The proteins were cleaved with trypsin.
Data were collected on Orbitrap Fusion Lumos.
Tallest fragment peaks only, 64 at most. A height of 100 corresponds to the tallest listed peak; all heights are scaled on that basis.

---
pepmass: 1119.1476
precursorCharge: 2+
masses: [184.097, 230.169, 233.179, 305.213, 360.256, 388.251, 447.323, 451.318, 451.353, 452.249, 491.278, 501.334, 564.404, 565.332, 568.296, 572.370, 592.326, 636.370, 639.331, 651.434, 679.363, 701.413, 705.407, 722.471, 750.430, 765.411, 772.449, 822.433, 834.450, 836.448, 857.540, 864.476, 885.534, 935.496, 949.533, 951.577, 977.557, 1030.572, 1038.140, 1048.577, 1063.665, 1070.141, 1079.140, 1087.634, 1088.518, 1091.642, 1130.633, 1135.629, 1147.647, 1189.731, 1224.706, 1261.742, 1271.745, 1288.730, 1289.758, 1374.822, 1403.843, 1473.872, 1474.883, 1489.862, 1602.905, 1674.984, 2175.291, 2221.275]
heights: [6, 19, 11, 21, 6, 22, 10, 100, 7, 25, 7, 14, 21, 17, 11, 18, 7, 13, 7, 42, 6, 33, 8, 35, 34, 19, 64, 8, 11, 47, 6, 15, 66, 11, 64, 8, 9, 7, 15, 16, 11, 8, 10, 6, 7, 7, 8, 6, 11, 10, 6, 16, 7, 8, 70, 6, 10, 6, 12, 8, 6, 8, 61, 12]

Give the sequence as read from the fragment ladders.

Charge 2+ and m/z 1119.1476 put the neutral mass of the precursor at 2236.281 Da.

y ladder from the C-terminus, baseline water + proton = 19.018:
y1 451.318: +432.300 = K(+304.21)
y? 750.430: +299.112 = an unassigned stretch
y? 864.476: +114.046 = N
y? 977.557: +113.081 = L/I
y? 1403.843: +426.286 = an unassigned stretch
MH+ minus the last y ion: 833.44 = an unassigned stretch

The b-ion series, read from the N-terminus, with a start of 1.007 (one proton):
b? 491.278: +490.271 = maybe W, or A + D, or E + G, after taking off the terminal +304.21; order not shown
b? 592.326: +101.048 = T
b? 705.407: +113.081 = L/I
b? 834.450: +129.043 = E
b? 935.496: +101.046 = T
b? 1048.577: +113.081 = L/I
b? 1147.647: +99.070 = V

From b 1147.647, y 977.557 and the neutral mass: 113.09 = L/I

From these steps alone: [gap 490.271]TLETLVLLN[gap 299.112]K(+304.21). L stands for leucine or isoleucine, which have the same mass.

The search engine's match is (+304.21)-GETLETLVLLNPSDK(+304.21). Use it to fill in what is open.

490.271 Da is (+304.21)-GE, whose residues add up to 490.271.
299.112 Da is PSD, whose residues add up to 299.112.
Whole peptide: calculated 2236.281 Da, measured 2236.281.

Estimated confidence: 0.99
Matched peaks: 305.213 tag ion | 451.318 y1+ | 491.278 b2+ | 592.326 b3+ | 705.407 b4+ | 750.430 y4+ | 834.450 b5+ | 864.476 y5+ | 935.496 b6+ | 977.557 y6+ | 1030.572 b7-H2O+ | 1048.577 b7+ | 1147.647 b8+ | 1403.843 y10+